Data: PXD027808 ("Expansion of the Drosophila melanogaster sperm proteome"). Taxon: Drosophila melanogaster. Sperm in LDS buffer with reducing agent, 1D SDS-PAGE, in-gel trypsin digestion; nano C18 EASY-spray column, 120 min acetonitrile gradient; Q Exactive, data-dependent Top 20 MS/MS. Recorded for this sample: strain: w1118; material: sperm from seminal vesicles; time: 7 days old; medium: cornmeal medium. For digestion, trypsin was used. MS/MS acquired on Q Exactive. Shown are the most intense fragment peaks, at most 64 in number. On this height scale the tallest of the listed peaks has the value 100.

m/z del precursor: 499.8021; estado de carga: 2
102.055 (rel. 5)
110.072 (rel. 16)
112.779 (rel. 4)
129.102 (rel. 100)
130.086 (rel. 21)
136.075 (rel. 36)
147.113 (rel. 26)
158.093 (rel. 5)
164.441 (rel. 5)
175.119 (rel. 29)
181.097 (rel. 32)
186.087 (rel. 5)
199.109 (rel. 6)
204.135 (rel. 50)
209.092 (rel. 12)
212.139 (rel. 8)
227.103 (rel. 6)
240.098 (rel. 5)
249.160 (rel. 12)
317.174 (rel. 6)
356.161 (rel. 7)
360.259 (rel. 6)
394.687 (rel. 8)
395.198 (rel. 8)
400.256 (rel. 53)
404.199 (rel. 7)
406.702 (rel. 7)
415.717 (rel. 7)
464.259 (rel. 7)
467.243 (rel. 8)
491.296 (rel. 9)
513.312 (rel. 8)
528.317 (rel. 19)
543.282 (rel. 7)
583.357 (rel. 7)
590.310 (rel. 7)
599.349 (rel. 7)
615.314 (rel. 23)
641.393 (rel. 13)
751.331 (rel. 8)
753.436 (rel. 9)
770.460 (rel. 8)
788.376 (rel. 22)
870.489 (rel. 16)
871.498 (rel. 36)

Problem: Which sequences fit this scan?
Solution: KTQLGAPVGK
Probability correct: 0.99

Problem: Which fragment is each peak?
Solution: 129.10 (y1-H2O) | 130.09 (y1-NH3) | 147.11 (y1) | 204.14 (y2) | 212.14 (b2-H2O) | 400.26 (y4) | 491.30 (parent-NH3²⁺) | 528.32 (b5) | 599.35 (b6) | 641.39 (y7) | 870.49 (y9)